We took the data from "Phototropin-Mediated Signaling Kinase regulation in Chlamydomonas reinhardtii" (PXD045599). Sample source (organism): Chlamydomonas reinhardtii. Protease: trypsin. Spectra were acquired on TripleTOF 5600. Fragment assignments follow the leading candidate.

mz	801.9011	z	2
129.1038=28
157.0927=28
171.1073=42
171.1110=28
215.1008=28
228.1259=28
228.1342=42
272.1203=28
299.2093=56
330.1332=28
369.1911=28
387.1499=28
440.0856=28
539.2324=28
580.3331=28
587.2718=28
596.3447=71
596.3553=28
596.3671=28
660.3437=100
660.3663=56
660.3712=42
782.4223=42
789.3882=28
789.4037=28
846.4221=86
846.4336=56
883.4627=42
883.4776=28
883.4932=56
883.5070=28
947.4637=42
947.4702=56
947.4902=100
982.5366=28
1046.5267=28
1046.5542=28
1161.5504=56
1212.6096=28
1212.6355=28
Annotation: 660.3437 [y5] | 789.3882 [y6 +E] | 846.4221 [y7 +G] | 947.4637 [y8 +T] | 1046.5267 [y9 +V] | 1161.5504 [y10 +D] | 171.1110 [b2 +VA] | 228.1342 [b3 +G] | 596.3447 [y5-CH4SO] | 883.4627 [y8-CH4SO] | 387.1499 [internal GVDD]
Likeliest peptide: VAGVDDVTGEPLM[Oxidation]QR - 0.99
Molecular formula: C66H111N19O25S; Calculated mass: 1601.7719 Da; Precursor error: +9.8 ppm; Matched intensity: 34%; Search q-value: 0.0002; From protein: adenylate kinase (CHLRE_12g557600v5, A0A2K3D5Q3); Residues: 174-188; Neutral mass: 1601.788 Da; Residues whose order the peaks leave open: V1-A2, V4-D5, P11-R15